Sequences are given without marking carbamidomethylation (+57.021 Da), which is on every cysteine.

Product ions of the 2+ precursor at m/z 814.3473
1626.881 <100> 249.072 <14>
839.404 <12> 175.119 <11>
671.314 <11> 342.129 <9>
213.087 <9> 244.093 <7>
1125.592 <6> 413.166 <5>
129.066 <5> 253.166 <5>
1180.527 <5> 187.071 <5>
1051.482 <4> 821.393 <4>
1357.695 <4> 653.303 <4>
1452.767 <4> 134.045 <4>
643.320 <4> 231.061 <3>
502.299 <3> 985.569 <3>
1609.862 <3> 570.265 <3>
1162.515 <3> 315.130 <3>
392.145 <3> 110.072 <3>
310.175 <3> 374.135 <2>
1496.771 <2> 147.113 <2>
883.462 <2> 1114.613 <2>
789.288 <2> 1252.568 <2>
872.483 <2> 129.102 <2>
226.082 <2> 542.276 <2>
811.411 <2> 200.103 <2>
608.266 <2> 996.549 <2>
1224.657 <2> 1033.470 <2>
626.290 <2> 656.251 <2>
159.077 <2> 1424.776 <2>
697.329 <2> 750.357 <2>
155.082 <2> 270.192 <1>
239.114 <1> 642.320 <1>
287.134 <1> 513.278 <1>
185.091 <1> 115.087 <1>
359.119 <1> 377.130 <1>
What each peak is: 134.045 y1, 249.072 y2, 377.130 y4, 789.288 y8, 570.265 b4, 671.314 b5, 839.404 b7, 1051.482 b9, 1180.527 b10, 626.290 b11^2, 231.061 y2-18, 359.119 y4-18, 653.303 b5-18, 750.357 b6-18, 821.393 b7-18, 1033.470 b9-18, 1162.515 b10-18, 542.276 a4, 643.320 a5, 811.411 a7, 200.103 int AGA, 244.093 int GAD, 315.130 int AGAD, 342.129 int PDE, 413.166 int APDE, 110.072 imm(H)
Peptide matches:
1. LTW[+31.9898]HTPAPDEAGADD (prob. 0.85)
Mods: dioxidation on W3; Chemical formula: C69H98N18O28; Protein match: Heterochromatin protein 1 (LOC118274466, A0A2H1V4I1); Protein positions: 165-179; Taxon: Spodoptera frugiperda; Neutral mass: 1626.680 Da

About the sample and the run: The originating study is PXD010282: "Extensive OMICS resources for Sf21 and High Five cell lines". Species listed for the study: Spodoptera frugiperda and Trichoplusia ni. Proteolysis: trypsin. Charge deconvolution was applied to those fragments whose charge was readable.